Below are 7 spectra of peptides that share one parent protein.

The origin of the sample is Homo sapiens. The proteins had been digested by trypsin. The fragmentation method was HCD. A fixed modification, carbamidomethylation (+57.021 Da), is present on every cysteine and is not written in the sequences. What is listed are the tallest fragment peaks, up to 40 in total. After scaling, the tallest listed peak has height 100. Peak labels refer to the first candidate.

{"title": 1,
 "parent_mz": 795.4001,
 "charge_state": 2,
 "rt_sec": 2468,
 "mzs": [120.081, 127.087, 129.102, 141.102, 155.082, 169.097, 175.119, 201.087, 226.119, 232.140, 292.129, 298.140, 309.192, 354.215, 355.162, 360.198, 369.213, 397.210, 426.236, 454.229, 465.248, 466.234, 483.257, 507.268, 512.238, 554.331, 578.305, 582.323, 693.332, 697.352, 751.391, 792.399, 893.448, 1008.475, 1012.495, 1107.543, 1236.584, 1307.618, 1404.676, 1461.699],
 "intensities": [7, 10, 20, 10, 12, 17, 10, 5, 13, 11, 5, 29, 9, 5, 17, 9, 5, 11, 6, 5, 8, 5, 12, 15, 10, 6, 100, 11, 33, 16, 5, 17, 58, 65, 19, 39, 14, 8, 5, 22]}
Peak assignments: 175.12 is y1, 232.14 is y2, 360.20 is y3, 507.27 is y4, 578.31 is y5, 693.33 is y6, 792.40 is y7, 893.45 is y8, 1008.48 is y9, 1107.54 is y10, 1236.58 is y11, 1307.62 is y12, 1404.68 is y13, 1461.70 is y14, 354.22 is b4, 483.26 is b5, 582.32 is b6, 697.35 is b7, 1012.50 is b10, 169.10 is b2-NH3, 465.25 is b5-H2O, 466.23 is b5-NH3, 554.33 is a6, 127.09 is internal GP-CO, 155.08 is internal GP, 201.09 is internal AE, 226.12 is internal GPA, 298.14 is internal PAE, 355.16 is internal GPAE, 397.21 is internal PAEV, 512.24 is internal PAEVD, 120.08 is immonium F
Best match: KGPAEVDTVDAFQGR
Reliability: confident
Other contenders: -

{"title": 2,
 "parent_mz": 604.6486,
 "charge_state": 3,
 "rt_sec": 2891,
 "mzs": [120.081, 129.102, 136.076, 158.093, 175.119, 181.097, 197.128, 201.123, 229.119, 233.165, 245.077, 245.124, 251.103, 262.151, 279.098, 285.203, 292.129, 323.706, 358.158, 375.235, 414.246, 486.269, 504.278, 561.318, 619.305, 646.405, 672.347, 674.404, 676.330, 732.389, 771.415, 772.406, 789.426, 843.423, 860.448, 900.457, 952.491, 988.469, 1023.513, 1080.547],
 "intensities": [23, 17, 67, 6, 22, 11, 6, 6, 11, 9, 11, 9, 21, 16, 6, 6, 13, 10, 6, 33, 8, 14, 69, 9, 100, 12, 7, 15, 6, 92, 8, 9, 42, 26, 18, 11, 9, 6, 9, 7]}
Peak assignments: 175.12 is y1, 262.15 is y2, 375.24 is y3, 504.28 is y4, 619.31 is y5, 732.39 is y6, 860.45 is y7, 1023.51 is y8, 285.20 is b2, 414.25 is b3, 561.32 is b4, 674.40 is b5, 789.43 is b6, 952.49 is b7, 1080.55 is b8, 158.09 is y1-NH3, 245.12 is y2-NH3, 486.27 is y4-H2O, 843.42 is y7-NH3, 771.42 is b6-H2O, 772.41 is b6-NH3, 646.41 is a5, 201.12 is internal LS, 229.12 is internal LD, 245.08 is internal DE, 251.10 is internal DY-CO, 279.10 is internal DY, 292.13 is internal YQ, 358.16 is internal LDE, 120.08 is immonium F, 136.08 is immonium Y
Best match: RKEFLDYQLDELSR
Reliability: confident
Other contenders: -

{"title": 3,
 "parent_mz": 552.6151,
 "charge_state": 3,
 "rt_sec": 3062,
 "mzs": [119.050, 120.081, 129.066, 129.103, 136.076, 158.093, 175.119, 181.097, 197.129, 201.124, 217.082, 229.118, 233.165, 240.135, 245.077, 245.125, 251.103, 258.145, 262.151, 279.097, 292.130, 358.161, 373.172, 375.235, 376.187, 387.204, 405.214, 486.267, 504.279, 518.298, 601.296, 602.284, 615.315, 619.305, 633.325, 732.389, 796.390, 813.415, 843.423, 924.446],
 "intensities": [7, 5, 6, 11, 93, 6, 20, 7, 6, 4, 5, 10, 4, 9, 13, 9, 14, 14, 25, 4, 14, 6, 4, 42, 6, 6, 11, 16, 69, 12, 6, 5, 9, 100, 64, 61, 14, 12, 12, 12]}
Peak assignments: 175.12 is y1, 262.15 is y2, 375.24 is y3, 504.28 is y4, 619.31 is y5, 732.39 is y6, 258.15 is b2, 405.21 is b3, 518.30 is b4, 633.33 is b5, 796.39 is b6, 924.45 is b7, 158.09 is y1-NH3, 245.13 is y2-NH3, 486.27 is y4-H2O, 601.30 is y5-H2O, 602.28 is y5-NH3, 843.42 is y7-NH3, 240.14 is b2-H2O, 387.20 is b3-H2O, 615.32 is b5-H2O, 201.12 is internal LS, 217.08 is internal DE-CO, 229.12 is internal LD, 245.08 is internal DE, 251.10 is internal DY-CO, 279.10 is internal DY, 292.13 is internal YQ, 358.16 is internal LDE, 376.19 is internal FLD, 120.08 is immonium F, 136.08 is immonium Y
Best match: KEFLDYQLDELSR
Reliability: confident
Other contenders: -

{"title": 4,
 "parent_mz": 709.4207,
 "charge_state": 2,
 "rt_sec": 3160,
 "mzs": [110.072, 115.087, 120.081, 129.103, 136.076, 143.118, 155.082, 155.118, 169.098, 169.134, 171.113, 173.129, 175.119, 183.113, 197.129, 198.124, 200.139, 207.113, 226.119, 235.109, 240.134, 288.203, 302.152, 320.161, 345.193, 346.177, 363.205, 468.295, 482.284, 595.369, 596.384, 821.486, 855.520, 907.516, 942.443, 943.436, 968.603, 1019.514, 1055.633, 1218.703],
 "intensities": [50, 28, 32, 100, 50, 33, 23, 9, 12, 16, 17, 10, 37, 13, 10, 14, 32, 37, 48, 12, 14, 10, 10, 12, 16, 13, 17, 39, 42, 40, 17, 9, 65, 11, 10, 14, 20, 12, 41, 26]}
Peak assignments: 175.12 is y1, 288.20 is y2, 482.28 is y4, 595.37 is y5, 855.52 is y7, 968.60 is y8, 1055.63 is y9, 1218.70 is y10, 200.14 is b2, 363.21 is b3, 183.11 is b2-NH3, 345.19 is b3-H2O, 346.18 is b3-NH3, 143.12 is internal LG-CO, 171.11 is internal LG, 110.07 is immonium H, 120.08 is immonium F, 136.08 is immonium Y
Best match: AKYSLFILGHLR
Reliability: confident
Other contenders: -

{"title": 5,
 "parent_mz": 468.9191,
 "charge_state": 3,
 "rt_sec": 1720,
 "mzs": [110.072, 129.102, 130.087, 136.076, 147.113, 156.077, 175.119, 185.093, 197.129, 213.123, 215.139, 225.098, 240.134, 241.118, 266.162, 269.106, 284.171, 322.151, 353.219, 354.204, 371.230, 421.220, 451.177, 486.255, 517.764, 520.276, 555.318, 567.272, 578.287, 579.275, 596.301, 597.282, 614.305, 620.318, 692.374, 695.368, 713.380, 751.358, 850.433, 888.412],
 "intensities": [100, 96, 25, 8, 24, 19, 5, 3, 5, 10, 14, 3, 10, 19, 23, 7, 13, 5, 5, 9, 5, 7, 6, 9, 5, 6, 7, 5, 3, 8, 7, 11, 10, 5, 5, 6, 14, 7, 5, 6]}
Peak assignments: 147.11 is y1, 284.17 is y2, 486.26 is y4, 614.31 is y5, 713.38 is y6, 850.43 is y7, 517.76 is y9^2, 371.23 is b3, 555.32 is b5, 692.37 is b6, 129.10 is y1-H2O, 130.09 is y1-NH3, 266.16 is y2-H2O, 597.28 is y5-NH3, 240.13 is b2-H2O, 241.12 is b2-NH3, 353.22 is b3-H2O, 354.20 is b3-NH3, 185.09 is internal PS, 225.10 is internal SH, 269.11 is internal MH, 322.15 is internal PSH, 421.22 is internal PSHV, 620.32 is internal PSHVQA, 110.07 is immonium H
Best match: KELPSHVQAMHK
Reliability: confident
Other contenders: -

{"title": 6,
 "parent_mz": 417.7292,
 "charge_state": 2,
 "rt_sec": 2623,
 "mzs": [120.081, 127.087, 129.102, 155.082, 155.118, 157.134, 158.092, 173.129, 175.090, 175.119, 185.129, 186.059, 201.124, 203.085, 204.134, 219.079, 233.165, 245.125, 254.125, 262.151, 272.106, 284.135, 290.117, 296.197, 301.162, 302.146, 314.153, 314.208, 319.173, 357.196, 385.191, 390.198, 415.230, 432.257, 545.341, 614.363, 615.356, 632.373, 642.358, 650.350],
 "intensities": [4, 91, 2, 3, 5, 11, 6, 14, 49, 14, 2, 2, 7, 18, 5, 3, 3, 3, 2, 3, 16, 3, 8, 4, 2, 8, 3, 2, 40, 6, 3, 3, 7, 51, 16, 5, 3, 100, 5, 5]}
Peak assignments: 175.12 is y1, 262.15 is y2, 319.17 is y3, 432.26 is y4, 545.34 is y5, 632.37 is y6, 203.09 is b2, 290.12 is b3, 158.09 is y1-NH3, 245.13 is y2-NH3, 301.16 is y3-H2O, 302.15 is y3-NH3, 415.23 is y4-NH3, 614.36 is y6-H2O, 272.11 is b3-H2O, 385.19 is b4-H2O, 175.09 is a2, 173.13 is internal SL-CO, 201.12 is internal SL, 219.08 is internal MS, 296.20 is internal SLL-H2O, 314.21 is internal SLL
Best match: AMSLLGSR
Reliability: confident
Other contenders: -

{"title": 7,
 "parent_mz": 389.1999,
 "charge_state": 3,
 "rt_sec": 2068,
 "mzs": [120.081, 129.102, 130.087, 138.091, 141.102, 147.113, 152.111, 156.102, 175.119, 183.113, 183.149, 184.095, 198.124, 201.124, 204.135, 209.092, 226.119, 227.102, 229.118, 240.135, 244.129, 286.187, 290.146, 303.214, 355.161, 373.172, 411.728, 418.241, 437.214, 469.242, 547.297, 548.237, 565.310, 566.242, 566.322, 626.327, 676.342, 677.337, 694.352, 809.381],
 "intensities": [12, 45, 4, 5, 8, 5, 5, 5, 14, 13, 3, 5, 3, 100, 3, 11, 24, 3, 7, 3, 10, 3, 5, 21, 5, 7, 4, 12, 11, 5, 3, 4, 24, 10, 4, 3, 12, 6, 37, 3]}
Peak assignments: 147.11 is y1, 303.21 is y2, 152.11 is y2^2, 418.24 is y3, 565.31 is y4, 694.35 is y5, 411.73 is y6^2, 469.24 is y7^2, 229.12 is b2, 129.10 is y1-H2O, 130.09 is y1-NH3, 286.19 is y2-NH3, 547.30 is y4-H2O, 676.34 is y5-H2O, 201.12 is a2, 244.13 is internal DK, 355.16 is internal DKE-H2O, 373.17 is internal DKE, 120.08 is immonium F
Best match: DLDKEFDRK
Reliability: confident
Other contenders: -

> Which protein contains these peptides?
Probable helicase senataxin (SETX, Q7Z333).